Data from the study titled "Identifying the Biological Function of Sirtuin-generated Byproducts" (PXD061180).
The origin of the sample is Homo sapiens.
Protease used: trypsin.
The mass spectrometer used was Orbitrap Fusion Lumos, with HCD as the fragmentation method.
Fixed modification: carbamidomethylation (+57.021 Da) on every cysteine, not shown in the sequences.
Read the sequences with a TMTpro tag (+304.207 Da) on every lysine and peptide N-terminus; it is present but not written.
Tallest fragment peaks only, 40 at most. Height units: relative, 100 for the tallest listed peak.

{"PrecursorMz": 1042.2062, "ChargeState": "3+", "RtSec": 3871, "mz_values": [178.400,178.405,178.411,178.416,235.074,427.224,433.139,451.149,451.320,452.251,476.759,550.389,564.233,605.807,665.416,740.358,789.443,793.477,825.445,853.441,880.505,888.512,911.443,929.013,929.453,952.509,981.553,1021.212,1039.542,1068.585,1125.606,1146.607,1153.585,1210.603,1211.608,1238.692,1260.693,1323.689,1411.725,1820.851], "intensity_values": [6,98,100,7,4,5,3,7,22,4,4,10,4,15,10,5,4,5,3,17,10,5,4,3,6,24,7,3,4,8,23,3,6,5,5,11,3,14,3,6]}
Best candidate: M[Oxidation]SSNIVSNGISM[Oxidation]TDILGSTSQDVK (0.99)
Chemical formula: C117[13C]14H224N30[15N]4O48S2
Monoisotopic mass: 3123.5925 Da
Error: +1.4 ppm
Matched intensity: 44%
Bonds covered: 17 of 23
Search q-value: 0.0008
Protein match: Homeobox protein SIX4 (SIX4, Q9UIU6)
Residues: 396-419
Taxon: Homo sapiens
Residues whose order the peaks leave open: S2-N4, S11-I15
What each peak is: 952.509 -> b6; 1125.606 -> y8; 451.320 -> y1; 853.441 -> b5; 1323.689 -> b10; 1238.692 -> y9; 880.505 -> y5; 550.389 -> y2; 665.416 -> y3; 1068.585 -> y7; 451.149 -> internal SM[Oxidation]TD; 981.553 -> y6; 1153.585 -> b8; 793.477 -> y4; 740.358 -> b4; 1211.608 -> b9 iso1; 888.512 -> b6-CH4SO; 1210.603 -> b9; 789.443 -> b5-CH4SO; 452.251 -> b1; 1039.542 -> b7; 1146.607 -> b9-CH4SO; 825.445 -> a5